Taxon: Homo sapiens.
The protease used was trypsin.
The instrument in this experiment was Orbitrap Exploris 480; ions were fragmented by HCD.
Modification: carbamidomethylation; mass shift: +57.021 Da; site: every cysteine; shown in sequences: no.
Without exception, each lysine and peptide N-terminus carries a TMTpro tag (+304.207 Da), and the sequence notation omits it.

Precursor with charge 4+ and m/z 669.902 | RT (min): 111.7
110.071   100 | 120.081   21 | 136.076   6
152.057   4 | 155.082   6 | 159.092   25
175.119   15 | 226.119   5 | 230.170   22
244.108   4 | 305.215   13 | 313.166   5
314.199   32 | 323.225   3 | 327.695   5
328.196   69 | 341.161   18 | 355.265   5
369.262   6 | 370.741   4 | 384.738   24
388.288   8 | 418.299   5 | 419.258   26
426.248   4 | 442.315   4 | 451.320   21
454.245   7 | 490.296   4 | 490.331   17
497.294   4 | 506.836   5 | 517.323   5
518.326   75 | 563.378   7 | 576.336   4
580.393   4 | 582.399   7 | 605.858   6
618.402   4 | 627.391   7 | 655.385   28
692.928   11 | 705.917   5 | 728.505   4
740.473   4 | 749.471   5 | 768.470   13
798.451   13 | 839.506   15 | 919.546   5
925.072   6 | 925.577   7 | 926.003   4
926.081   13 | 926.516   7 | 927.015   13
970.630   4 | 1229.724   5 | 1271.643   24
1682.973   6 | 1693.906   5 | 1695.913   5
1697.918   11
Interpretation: NVHLAPGWLMQLEKK [very strong]
Modified residues: only the fixed ones
Cleavages seen: 12 of 14
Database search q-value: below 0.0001
Protein match: Cytoplasmic dynein 1 heavy chain 1 (DYNC1H1, Q14204)
Organism: Homo sapiens
Peak identities: 451.320 (y1); 442.315 (y2 2+); 506.836 (y3 2+); 563.378 (y4 2+); 692.928 (y6 2+); 749.471 (y7 2+); 919.546 (y10 2+); 419.258 (b1); 518.326 (b2); 655.385 (b3); 328.196 (b3 2+); 768.470 (b4); 384.738 (b4 2+); 839.506 (b5); 497.294 (b7 2+); 618.402 (y5-H2O 2+); 490.331 (a2); 627.391 (a3); 740.473 (a4); 155.082 (int(PG)); 226.119 (int(APG)); 244.108 (int(GW)); 341.161 (int(PGW)); 454.245 (int(PGWL)); 110.071 (immonium H); 159.092 (immonium W); 305.215 (intact tag)